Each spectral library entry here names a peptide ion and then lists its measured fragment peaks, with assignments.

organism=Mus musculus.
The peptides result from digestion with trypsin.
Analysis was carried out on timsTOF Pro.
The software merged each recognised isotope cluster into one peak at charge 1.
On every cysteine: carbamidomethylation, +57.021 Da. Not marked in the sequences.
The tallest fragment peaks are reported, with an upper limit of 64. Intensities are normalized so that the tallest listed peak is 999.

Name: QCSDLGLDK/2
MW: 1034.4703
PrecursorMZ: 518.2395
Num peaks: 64
217.1270 46
234.0840 39
241.0827 49
243.0903 41
244.0762 46
262.1353 143 y2
271.1058 57
271.1280 72
272.0692 186 b2-17
286.1337 108
305.1180 41
317.1538 38
319.1107 38
345.1488 51
373.1639 103
375.1613 51
375.2198 238 y3
399.2220 102 DLGL internal
403.5416 74
415.6758 59
428.1134 56
432.2413 628 y4
446.1258 71
454.2411 66
458.2584 100
473.1390 219 b4-18
486.2510 90
491.1515 60 b4
500.7258 54
505.2744 54
533.1880 90
542.1854 53
545.3222 682 y5
558.2690 76
561.3229 56
573.2956 72
583.3317 62
586.2242 157 b5-18
589.3008 48
597.2794 42
612.3162 42
630.2397 40
643.2507 646 b6-18
660.3569 352 y6
673.2557 46
706.4022 80
728.3361 57
729.3768 110 y7-18
730.3654 40 y7-17
747.3843 999 y7
756.3334 264 b7-18
757.4176 41
763.3340 60
779.4224 48
794.4294 41
806.4337 43
817.3599 39
855.3373 40
871.3625 166 b8-18
871.4380 48
889.3812 93 b8
907.4144 229 y8
1017.4609 544
1065.4326 59
Match probability: 0.99